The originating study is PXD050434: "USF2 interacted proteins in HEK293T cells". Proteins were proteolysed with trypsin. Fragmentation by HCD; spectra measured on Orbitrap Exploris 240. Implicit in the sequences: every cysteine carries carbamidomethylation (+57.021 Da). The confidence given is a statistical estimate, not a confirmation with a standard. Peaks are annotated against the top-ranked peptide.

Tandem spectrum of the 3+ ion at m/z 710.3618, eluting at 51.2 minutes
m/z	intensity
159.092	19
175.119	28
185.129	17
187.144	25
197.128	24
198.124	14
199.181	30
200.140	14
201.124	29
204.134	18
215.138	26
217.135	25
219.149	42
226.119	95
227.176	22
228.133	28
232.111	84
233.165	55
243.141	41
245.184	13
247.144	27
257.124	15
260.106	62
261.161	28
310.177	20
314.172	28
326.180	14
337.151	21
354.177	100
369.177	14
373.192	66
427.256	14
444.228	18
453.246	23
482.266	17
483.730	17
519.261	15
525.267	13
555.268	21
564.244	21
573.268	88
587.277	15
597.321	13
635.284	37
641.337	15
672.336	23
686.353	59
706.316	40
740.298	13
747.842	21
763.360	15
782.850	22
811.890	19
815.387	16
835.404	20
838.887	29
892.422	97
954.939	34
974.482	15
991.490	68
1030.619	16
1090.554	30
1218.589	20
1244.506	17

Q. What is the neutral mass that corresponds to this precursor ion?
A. 2128.064 Da, which is the difference m/z − 1.00728 multiplied by 3.

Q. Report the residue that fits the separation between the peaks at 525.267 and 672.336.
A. Delta = 147.069; match: phenylalanine (F) (residue mass 147.068).

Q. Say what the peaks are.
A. y2 310.18 | y4 525.27 | y5 672.34 | y6 835.40 | y7 892.42 | y8 991.49 | y9 1090.55 | b2 260.11 | b3 373.19 | b4 444.23 | b5 573.27 | b6 686.35 | a2 232.11 | internal LAE 314.17 | internal PQQ 354.18 | internal LAEI 427.26 | internal PQQV 453.25

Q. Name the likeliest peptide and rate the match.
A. CVLAEIPQQVVGYFNTYK
Confidence: almost certain